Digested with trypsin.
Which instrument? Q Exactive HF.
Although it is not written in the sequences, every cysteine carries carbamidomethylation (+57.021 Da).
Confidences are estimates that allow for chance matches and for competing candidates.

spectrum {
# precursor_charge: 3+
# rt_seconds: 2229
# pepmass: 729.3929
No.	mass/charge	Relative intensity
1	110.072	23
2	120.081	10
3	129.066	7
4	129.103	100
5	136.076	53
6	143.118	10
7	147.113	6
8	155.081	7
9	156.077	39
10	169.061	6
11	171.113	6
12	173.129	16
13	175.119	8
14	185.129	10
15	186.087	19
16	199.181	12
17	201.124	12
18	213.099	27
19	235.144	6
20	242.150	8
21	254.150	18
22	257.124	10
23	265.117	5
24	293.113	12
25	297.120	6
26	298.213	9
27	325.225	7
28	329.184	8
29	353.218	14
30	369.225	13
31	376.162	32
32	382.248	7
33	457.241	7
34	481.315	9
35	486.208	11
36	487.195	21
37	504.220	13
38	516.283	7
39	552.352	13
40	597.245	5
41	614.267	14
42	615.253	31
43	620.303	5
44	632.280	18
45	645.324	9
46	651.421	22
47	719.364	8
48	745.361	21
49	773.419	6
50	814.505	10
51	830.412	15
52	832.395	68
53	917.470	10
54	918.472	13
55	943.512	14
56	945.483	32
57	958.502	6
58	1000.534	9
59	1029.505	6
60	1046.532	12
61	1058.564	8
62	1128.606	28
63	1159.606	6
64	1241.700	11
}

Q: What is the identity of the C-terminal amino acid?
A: Histidine, i.e. H.

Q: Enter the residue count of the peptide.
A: The peptide has 20 residues.

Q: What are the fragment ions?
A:
156.077 → y1 +H
213.099 → y2 +G
376.162 → y3 +Y
504.220 → y4 +Q
632.280 → y5 +Q
745.361 → y6 +I
832.395 → y7 +S
945.483 → y8 +I
1058.564 → y9 +L
171.113 → b2 +GL
552.352 → b6
651.421 → b7 +V
1128.606 → b11
1241.700 → b12 +L
486.208 → y4-H2O
487.195 → y4-NH3
615.253 → y5-NH3
143.118 → a2
155.081 → int. PG
173.129 → int. IS-CO
186.087 → int. GQ
201.124 → int. IS
242.150 → int. QL
254.150 → int. PGV
257.124 → int. QQ
265.117 → int. YE-CO
293.113 → int. YE
329.184 → int. SIQ
353.218 → int. PGVV
382.248 → int. KPGV
457.241 → int. SIQQ
516.283 → int. PGVVY
645.324 → int. PGVVYE
110.072 → H immonium
136.076 → Y immonium

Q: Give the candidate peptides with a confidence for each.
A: GLKPGVVYEGQLISIQQYGH, 99%

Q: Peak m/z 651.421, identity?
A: It is b7 at m/z 651.421: the first 7 residues (GLKPGVV), charge 1+.

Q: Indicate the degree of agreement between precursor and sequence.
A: Error +1.7 ppm vs. calculated m/z 729.3917.

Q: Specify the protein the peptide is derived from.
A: Fibronectin (FN1, P02751), residues 670 to 689.